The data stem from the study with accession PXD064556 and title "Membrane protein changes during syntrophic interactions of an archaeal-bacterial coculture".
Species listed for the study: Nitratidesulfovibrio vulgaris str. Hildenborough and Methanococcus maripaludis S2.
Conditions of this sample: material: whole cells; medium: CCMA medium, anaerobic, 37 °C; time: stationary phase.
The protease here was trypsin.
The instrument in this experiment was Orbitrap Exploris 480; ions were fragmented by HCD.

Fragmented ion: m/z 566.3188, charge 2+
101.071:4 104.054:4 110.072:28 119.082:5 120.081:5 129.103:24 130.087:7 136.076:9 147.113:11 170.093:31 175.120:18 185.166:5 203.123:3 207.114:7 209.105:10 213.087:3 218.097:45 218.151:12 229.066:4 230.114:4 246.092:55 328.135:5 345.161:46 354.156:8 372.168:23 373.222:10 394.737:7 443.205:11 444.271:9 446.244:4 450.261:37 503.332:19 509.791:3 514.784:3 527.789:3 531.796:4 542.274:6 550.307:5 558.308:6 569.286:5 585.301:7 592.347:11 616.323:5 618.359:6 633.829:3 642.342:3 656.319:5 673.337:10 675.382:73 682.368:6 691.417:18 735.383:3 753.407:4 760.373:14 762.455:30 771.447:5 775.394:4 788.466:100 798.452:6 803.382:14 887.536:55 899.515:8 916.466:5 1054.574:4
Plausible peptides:
1. QTNPAFGIRK	high, 90%
PTMs: none
Monoisotopic mass: 1130.6196 Da
Error: +3.0 ppm
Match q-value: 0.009
Precursor neutral mass: 1130.623 Da
Residues whose order the peaks leave open: Q1-T2, A5-R9
Peaks accounted for: y1 (147.113), y6 (691.417), y7 (788.466), y7++ (394.737), b2 (230.114), y1-NH3 (130.087), y7-NH3 (771.447), b2-NH3 (213.087), a1 (101.071), immonium F (120.081)